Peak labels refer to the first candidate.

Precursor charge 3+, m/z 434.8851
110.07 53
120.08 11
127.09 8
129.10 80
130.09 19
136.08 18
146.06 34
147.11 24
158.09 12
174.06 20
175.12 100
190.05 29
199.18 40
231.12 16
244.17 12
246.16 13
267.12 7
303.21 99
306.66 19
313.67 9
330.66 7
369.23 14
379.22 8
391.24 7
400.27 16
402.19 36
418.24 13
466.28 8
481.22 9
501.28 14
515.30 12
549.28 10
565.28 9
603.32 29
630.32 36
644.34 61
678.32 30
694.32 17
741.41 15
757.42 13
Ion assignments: [(158.09, "y1-NH3"), (175.12, "y1"), (303.21, "y2"), (418.24, "y3"), (603.32, "y5")]
Peptide: QSAANLDNADKR
Assignment confidence: 0.90
Modified residues: none
Precursor error: +0.8 ppm
Stretches of unproven order: Q1-D7, N8-A9

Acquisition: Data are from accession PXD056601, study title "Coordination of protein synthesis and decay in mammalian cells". The sample was obtained from Mus musculus. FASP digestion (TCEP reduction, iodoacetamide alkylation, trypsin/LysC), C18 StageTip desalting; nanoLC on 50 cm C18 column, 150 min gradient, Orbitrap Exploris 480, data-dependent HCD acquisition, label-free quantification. The protease here was trypsin. Spectra were recorded on Orbitrap Exploris 480 using HCD fragmentation.